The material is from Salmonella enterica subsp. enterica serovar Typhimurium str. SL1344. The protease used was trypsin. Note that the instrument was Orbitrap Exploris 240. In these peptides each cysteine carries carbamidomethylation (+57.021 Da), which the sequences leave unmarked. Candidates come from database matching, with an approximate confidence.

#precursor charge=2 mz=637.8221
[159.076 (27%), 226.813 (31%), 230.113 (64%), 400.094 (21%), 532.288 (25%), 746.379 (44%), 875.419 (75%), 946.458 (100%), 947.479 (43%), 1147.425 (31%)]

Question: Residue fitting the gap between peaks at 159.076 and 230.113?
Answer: Here the gap is 71.037, a match for alanine (A) with its residue mass of 71.037.

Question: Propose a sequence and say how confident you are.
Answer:
1. TGAVAEDVSAQAR [0.99]

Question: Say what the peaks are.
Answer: b2+ 159.076 | b3+ 230.113 | y5+ 532.288 | y7+ 746.379 | y8+ 875.419 | y9+ 946.458

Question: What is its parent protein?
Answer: 2-iminobutanoate/2-iminopropanoate deaminase (ridA, Q7CP78, Salmonella typhimurium), residues 39 to 51 (shared; other genes: 2).